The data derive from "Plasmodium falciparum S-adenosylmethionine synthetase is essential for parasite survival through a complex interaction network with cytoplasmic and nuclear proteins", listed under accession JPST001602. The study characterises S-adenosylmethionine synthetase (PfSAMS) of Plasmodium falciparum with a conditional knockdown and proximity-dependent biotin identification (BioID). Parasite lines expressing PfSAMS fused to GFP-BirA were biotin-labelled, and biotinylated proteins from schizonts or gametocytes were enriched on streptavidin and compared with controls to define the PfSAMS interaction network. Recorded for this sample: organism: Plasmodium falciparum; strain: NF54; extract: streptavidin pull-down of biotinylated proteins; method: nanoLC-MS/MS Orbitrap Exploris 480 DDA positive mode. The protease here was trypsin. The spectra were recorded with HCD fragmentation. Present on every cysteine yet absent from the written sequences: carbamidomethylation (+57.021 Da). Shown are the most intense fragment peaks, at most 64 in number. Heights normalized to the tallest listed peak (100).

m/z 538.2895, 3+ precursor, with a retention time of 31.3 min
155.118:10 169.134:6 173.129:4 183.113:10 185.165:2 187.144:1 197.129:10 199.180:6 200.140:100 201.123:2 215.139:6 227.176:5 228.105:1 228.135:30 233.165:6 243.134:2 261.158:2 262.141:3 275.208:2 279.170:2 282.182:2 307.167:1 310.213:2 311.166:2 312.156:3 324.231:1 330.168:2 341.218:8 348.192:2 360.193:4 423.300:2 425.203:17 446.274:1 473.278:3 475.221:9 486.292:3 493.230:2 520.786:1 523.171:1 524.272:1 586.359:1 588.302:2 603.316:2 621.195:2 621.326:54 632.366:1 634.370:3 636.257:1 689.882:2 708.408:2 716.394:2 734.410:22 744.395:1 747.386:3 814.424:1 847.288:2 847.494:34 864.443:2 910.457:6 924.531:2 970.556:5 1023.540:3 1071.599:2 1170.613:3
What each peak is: {"a2": 215.14, "b2": 243.13, "y2": 275.21, "b3-18": 312.16, "b3": 330.17, "y4-17": 486.29, "y5": 632.37, "y6": 747.39, "y7": 910.46, "y8": 1023.54, "y9": 1170.61}
Leading candidate: IESLFIYDEDIKK (good)
Mods: none | Monoisotopic mass: 1611.8396 Da | Precursor mass error: +4.4 ppm | Neutral mass: 1611.847 Da | Residues the ladder does not order: I1-E2, E9-I11
Probably co-isolated: NIILPVYDK/2 at m/z 537.81, with b2 228.14, y2 262.14, b3 341.22, y3 425.20, y4 524.27, y5 621.33, y6 734.41, y7 847.49